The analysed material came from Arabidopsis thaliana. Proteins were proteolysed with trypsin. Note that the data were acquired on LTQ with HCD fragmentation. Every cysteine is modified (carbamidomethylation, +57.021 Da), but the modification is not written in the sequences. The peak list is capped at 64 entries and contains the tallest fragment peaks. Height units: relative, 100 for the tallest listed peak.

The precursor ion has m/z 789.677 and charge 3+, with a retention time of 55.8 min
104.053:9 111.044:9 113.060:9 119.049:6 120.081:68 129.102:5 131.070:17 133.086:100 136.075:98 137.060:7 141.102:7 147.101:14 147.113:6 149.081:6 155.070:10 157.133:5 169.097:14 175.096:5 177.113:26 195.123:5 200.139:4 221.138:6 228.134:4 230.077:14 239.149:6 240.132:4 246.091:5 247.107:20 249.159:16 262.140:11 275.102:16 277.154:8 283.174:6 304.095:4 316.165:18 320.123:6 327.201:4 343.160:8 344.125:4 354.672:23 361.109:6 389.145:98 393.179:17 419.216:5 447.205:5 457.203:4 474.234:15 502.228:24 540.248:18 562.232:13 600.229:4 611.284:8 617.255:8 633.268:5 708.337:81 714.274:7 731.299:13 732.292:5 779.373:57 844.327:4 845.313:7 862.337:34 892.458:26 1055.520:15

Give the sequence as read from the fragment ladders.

The precursor is at m/z 789.677, its charge is 3+, and its neutral mass is 2366.009 Da.

From the C-terminus, the y series, with water plus one proton (19.018) as its origin:
y1 147.113: +128.095 = K
y2 262.140: +115.027 = D
y3 393.179: +131.039 = M
y4 540.248: +147.069 = F
y5 611.284: +71.036 = A
y6 708.337: +97.053 = P
y7 779.373: +71.036 = A
y8 892.458: +113.085 = L/I
y9 1055.520: +163.062 = Y
Taking the last y ion from MH+ leaves 1311.50 = residues left unassigned

The b series goes from the N-terminus, and its starting value is a proton (1.007):
b 275.102: +274.095 = residues left unassigned
b 389.145: +114.043 = N
b 502.228: +113.083 = L/I
b 617.255: +115.027 = D
b 731.299: +114.044 = N
b 862.337: +131.038 = M

From b 862.337, y 1055.520 and the neutral mass: 450.17 = residues left unassigned

Combined: (274.095 Da)NLDNM(450.17 Da)YLAPAFMDK. These steps give only the mass of each gap. Any L could be I.

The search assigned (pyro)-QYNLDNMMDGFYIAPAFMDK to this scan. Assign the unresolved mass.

274.095 = (pyro)-QY (calculated 274.095)
450.17 = MDGF (calculated 450.157)
The peptide's calculated mass is 2366.006 Da.

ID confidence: 0.99
Assigned peaks: 104.05 is imm. M, 120.08 is imm. F, 129.10 is y1-18, 136.08 is imm. Y, 141.10 is internal-AP-28, 147.11 is y1, 169.10 is internal-AP, 200.14 is internal-NL-28, 228.13 is internal-NL, 230.08 is internal-DN, 240.13 is internal-APA, 246.09 is internal-NM, 247.11 is a2, 249.16 is internal-YI-28, 262.14 is y2, 275.10 is b2, 277.15 is internal-YI, 304.10 is internal-MDG, 316.17 is internal-PAF, 320.12 is internal-DGF, 343.16 is internal-NLD, 354.67 is y6^2, 389.15 is b3, 393.18 is y3, 447.21 is internal-PAFM, 457.20 is internal-NLDN, 474.23 is a4, 502.23 is b4, 540.25 is y4, 562.23 is internal-PAFMD, 600.23 is b5-17, 611.28 is y5, 617.26 is b5, 708.34 is y6, 714.27 is b6-17, 731.30 is b6, 779.37 is y7, 844.33 is b7-18, 845.31 is b7-17, 862.34 is b7, 892.46 is y8, 1055.52 is y9